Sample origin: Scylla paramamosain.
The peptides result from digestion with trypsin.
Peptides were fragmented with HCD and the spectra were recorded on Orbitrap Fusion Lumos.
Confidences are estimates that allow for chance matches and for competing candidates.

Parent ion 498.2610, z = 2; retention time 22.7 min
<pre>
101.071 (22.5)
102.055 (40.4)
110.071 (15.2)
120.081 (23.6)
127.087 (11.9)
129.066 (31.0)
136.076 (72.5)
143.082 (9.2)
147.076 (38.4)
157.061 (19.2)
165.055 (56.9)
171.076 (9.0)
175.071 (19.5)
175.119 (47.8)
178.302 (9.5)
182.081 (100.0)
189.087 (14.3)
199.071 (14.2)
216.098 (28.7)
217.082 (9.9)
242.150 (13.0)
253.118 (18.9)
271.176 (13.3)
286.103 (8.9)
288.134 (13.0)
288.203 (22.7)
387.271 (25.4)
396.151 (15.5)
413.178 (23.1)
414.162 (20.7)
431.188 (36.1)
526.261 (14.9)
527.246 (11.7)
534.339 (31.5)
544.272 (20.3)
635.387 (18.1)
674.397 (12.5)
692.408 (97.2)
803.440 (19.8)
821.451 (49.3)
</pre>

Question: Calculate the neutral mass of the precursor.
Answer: 994.507 Da, calculated as (m/z − 1.00728) × 2.

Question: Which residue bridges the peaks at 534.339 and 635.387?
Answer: The gap amounts to 101.048; the matching residue is threonine (T) at residue mass 101.048.

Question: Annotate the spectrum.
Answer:
175.119,y1
288.203,y2
387.271,y3
534.339,y4
635.387,y5
692.408,y6
821.451,y7
175.071,b2
271.176,y2-NH3
674.397,y6-H2O
803.440,y7-H2O
157.061,b2-H2O
286.103,b3-H2O
147.076,a2
189.087,int. SE-CO
199.071,int. SE-H2O
217.082,int. SE
102.055,imm. E
120.081,imm. F

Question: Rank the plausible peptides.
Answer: SSEGTFVIR
Match probability: 0.99

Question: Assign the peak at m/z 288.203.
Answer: At m/z 288.203 the ion is y2, which denotes the last 2 residues (IR), charge 1+.